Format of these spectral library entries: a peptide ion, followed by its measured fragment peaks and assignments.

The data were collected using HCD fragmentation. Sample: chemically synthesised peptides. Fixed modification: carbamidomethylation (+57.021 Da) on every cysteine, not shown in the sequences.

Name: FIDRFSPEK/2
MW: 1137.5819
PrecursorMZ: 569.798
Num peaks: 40
120.081 100 immonium F
129.102 51 y1-H2O
130.086 69 y1-NH3
147.113 64 y1
199.108 14 PE-CO internal
227.103 22 PE internal
233.165 74 a2
258.145 15 y2-H2O
261.160 12 b2
276.155 9 y2
337.187 9
355.198 6 y3-H2O
369.700 13
373.208 37 y3
374.692 7 b6-H2O 2+
383.698 6 b6 2+
460.240 8 y4
506.235 9 DRFS internal
515.262 8 b4-NH3
532.288 26 b4
560.793 6 precursor-H2O 2+
589.308 9
617.306 7
619.321 8
651.362 9 a5
679.356 10 b5
704.338 9
732.333 11
738.394 41 a6
748.378 26 b6-H2O
750.346 12
763.409 8 y6
766.389 72 b6
860.427 7 y7-H2O
861.415 10 y7-NH3
878.438 31 y7
964.490 53 a8
991.521 13 y8
992.488 41 b8
1010.498 10
Probability: 99%